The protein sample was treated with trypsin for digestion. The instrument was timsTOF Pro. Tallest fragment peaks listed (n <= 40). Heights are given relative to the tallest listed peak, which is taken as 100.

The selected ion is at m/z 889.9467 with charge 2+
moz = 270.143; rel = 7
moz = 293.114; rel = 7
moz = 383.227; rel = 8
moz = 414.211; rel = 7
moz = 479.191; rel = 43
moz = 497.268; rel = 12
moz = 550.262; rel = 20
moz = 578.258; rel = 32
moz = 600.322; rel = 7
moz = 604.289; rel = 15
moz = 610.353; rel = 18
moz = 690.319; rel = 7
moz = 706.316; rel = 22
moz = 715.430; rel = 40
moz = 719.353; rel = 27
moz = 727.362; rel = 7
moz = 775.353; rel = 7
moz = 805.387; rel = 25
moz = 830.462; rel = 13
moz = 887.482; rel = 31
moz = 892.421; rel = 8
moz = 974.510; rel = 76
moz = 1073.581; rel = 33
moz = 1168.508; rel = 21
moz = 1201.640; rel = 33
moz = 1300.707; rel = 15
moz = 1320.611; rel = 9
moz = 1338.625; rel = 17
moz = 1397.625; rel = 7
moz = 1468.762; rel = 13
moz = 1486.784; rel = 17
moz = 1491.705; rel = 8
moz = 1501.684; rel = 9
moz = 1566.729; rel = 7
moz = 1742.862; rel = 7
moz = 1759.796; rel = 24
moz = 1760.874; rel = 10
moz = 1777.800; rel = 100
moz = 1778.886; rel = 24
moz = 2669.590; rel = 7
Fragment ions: {"715.430": "y7", "830.462": "y8 +D", "887.482": "y9 +G", "974.510": "y10 +S", "1073.581": "y11 +V", "1201.640": "y12 +Q", "1300.707": "y13 +V", "1486.784": "y14 +W", "293.114": "b2 +YE", "479.191": "b3 +W", "578.258": "b4 +V", "706.316": "b5 +Q", "805.387": "b6 +V", "892.421": "b7 +S", "1468.762": "y14-H2O", "550.262": "a4", "1778.886": "precursor", "414.211": "internal-WVQ"}
Top candidate: YEWVQVSGDPSAVITK (0.99)
Modifications: none; Elemental formula: C81H123N19O26; Precursor error: -5.5 ppm